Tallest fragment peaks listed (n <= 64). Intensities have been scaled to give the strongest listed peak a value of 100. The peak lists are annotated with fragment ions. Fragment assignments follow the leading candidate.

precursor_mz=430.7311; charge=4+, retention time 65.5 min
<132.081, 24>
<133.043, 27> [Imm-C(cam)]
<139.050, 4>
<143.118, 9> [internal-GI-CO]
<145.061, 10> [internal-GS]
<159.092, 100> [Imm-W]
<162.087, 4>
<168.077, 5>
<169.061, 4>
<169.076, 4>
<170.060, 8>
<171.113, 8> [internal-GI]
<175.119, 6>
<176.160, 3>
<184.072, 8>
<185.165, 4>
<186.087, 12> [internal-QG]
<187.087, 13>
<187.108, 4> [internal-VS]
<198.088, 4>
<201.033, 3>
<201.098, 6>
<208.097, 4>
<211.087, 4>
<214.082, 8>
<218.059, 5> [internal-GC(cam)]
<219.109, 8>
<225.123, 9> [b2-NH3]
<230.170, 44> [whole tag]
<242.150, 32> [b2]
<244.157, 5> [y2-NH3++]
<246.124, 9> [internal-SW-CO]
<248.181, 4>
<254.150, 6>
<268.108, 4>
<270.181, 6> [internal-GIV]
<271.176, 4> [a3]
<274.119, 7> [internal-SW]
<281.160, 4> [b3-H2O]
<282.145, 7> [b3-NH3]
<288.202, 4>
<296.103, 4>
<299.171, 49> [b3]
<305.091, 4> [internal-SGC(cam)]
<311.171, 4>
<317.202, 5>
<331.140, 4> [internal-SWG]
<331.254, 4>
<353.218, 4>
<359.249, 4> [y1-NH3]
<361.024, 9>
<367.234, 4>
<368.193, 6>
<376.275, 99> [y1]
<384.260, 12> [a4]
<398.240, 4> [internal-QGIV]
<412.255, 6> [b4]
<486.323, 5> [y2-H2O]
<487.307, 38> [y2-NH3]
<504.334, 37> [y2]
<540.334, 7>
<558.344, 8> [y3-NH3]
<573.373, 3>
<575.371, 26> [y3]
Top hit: LQGIVSWGSGC(cam)AQK(tmt)
Assignment confidence: strong
Modifications: carbamidomethylation on C11 and a TMT 6/10/11-plex tag on K14
Mass error: -1.4 ppm
Explained intensity: 76%
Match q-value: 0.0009
Order not fixed by the main ion series: L1-Q2, V5-C11

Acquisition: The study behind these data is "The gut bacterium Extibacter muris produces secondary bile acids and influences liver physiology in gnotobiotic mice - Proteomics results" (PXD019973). Sampled organism(s): Mus musculus. Sample details: material: liver. The protease here was trypsin. The instrument was Q Exactive HF.